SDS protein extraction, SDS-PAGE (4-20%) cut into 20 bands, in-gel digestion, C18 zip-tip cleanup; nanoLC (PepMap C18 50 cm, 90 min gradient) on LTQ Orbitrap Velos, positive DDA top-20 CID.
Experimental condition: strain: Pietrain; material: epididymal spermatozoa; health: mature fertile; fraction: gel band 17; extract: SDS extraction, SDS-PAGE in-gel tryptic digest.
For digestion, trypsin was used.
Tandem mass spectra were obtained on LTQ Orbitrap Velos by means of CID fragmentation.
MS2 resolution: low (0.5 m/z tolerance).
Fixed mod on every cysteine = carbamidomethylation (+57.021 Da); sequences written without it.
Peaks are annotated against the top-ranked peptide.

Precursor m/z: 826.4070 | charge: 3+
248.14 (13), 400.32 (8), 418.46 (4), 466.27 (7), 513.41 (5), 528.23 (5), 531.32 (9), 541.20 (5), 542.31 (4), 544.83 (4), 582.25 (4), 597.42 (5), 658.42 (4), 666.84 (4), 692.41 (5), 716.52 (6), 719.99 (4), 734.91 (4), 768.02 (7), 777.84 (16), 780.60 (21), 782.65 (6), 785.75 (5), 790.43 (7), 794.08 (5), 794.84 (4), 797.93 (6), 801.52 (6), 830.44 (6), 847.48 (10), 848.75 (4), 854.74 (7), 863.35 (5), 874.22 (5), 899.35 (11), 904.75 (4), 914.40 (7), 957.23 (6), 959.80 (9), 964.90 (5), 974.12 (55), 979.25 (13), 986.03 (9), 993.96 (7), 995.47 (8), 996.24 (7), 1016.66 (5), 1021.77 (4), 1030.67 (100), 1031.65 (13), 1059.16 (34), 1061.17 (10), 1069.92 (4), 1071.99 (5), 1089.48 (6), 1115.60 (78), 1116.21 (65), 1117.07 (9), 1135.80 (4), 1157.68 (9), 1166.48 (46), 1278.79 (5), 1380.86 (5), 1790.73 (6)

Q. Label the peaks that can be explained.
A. 248.14 is y2, 400.32 is y4-H2O, 513.41 is y5-H2O, 531.32 is y5, 777.84 is b24³⁺, 780.60 is b16²⁺, 830.44 is y8-NH3, 847.48 is y8, 974.12 is b20²⁺, 1030.67 is b21²⁺, 1059.16 is b22²⁺, 1115.60 is b23²⁺, 1166.48 is b24²⁺, 1790.73 is b18

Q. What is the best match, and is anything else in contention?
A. GGNEESTKTGNAGSRLACGVIGITQ
Chance of being right: 99%

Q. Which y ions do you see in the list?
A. y2, y5 and y8.

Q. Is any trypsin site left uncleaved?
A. Yes; the enzyme missed 2, after K8 and R15.

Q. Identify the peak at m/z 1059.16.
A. For m/z 1059.16, the assignment is b22²⁺: the first 22 residues (GGNEESTKTGNAGSRLACGVIG), charge 2+.